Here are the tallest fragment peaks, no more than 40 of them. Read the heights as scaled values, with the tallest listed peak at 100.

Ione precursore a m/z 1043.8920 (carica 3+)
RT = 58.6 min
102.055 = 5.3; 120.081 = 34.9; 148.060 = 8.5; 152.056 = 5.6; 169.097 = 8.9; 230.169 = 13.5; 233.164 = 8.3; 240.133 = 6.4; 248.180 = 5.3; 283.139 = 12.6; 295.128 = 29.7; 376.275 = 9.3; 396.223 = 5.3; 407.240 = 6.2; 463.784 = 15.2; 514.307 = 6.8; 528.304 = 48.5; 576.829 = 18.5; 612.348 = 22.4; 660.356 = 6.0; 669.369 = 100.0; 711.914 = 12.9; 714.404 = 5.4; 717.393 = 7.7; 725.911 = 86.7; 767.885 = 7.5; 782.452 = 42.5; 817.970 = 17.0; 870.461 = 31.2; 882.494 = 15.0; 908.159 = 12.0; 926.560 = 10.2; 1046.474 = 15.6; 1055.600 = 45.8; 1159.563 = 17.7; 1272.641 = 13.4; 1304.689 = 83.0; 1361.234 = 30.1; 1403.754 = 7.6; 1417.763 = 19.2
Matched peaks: b11^2+ 669.369, b12^2+ 725.911, b8^2+ 528.304, b8 1055.600, b13^2+ 782.452, immonium F 120.081, y2 295.128, b10^2+ 612.348, b9^2+ 576.829, b14^2+ 817.970, b7^2+ 463.784, b15^2+ 882.494, cleaved tag 230.169, PAN internal 283.139, b7 926.560, PA internal 169.097, y1 148.060, b12-17^2+ 717.393, b6^2+ 407.240, b5 714.404, immonium E 102.055, PANL internal 396.223
Proposed sequence: [TMT6plex]-RAAGEVLEPANLLAEEK[TMT6plex]DEDLLFE (confidence 0.99)
Formula: C133[13C]8H227N31[15N]2O46
Theoretical neutral mass: 3128.6647 Da
Mass error: -3.4 ppm
Share of listed intensity explained: 65%
Backbone bonds with an ion: 13 of 23
Protein's organism: Homo sapiens

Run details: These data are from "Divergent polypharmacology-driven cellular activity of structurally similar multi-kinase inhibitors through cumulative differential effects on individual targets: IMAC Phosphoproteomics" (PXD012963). organism=Homo sapiens. Sample details: strain: NCI-H1155; material: cells; health: lung cancer cell line; dose: 1 µM; time: 3 h; extract: IMAC phosphopeptide enrichment; tmt channels: DMSO vehicle, foretinib, cabozantinib (duplicates each). Digestion was done with trypsin. Measured on Q Exactive.